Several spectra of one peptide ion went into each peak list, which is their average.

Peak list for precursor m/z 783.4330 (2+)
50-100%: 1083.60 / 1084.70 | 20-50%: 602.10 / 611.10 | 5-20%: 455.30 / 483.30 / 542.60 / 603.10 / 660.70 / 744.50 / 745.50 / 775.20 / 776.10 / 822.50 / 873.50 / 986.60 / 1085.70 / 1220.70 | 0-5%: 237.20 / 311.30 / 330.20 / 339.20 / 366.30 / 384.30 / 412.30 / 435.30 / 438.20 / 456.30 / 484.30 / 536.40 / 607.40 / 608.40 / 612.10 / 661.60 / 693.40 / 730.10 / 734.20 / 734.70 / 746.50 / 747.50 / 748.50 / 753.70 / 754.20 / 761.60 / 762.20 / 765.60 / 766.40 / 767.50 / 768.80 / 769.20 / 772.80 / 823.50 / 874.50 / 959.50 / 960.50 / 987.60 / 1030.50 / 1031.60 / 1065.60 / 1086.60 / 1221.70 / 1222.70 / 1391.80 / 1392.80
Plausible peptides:
- VFVHPLEHATFLR: 99%
PTMs: none
Calculated mass: 1564.8514 Da
Order not shown by the fragments: V1-F2, F11-L12
Annotated peaks: y3 (435.30), a4 (455.30), b4 (483.30), b4 isotope (484.30), y4 (536.40), y9^2+ (542.60), y10-18^2+ (602.10), y5 (607.40), y5 isotope (608.40), y10^2+ (611.10), y11^2+ (660.70), b6 (693.40), y6 (744.50), y6 isotope (745.50), p-17^2+ (775.20), b7 (822.50), b7 isotope (823.50), y7 (873.50), y7 isotope (874.50), b8 (959.50), b8 isotope (960.50), y8 (986.60), y8 isotope (987.60), b9 (1030.50), b9 isotope (1031.60), y9-18 (1065.60), y9 (1083.60), y9 isotope (1084.70), y10 (1220.70), y10 isotope (1221.70), b12 (1391.80), b12 isotope (1392.80)

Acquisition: Taxonomy: Rattus norvegicus. Note that fragmentation was by CID. MS2 resolution: low (0.5 m/z tolerance).